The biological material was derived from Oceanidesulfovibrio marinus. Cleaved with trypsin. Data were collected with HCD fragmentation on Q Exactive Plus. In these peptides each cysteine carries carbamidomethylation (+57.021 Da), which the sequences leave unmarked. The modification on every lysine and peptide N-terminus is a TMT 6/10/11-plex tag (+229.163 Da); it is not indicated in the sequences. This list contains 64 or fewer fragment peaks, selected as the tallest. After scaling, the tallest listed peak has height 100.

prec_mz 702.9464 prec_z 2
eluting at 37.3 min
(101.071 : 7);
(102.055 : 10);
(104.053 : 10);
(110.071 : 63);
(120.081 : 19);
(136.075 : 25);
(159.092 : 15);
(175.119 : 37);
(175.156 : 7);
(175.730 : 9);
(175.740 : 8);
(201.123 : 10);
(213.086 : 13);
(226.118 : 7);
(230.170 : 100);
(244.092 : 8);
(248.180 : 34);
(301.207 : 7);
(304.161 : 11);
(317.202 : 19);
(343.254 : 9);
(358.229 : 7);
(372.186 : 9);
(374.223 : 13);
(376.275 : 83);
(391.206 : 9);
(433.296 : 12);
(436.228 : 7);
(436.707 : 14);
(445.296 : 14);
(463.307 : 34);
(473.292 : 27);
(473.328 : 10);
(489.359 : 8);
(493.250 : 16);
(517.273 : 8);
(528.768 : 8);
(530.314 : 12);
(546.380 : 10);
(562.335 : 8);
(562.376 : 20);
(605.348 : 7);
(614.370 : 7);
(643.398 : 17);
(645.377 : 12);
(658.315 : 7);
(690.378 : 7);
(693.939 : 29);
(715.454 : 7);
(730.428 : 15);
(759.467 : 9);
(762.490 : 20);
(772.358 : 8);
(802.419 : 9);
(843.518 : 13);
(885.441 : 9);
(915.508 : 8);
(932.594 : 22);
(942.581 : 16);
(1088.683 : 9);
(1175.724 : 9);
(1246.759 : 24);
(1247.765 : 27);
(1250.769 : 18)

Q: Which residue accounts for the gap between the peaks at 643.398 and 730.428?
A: Subtraction gives 87.030, which matches the residue mass of serine (S) (87.032).

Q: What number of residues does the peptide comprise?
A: Number of residues: 10.

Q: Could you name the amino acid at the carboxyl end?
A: K (lysine).

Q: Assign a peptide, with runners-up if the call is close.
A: SGVGLSIVSK
Estimated confidence: confident, 99%

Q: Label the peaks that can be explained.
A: 230.170 -> cleaved tag | 317.202 -> b1 | 374.223 -> b2 | 376.275 -> y1 | 445.296 -> a3 | 463.307 -> y2 | 473.292 -> b3 | 530.314 -> b4 | 562.376 -> y3 | 643.398 -> b5 | 693.939 -> precursor-H2O^2+ | 730.428 -> b6 | 762.490 -> y5 | 843.518 -> b7 | 932.594 -> y7 | 942.581 -> b8 | 1088.683 -> y9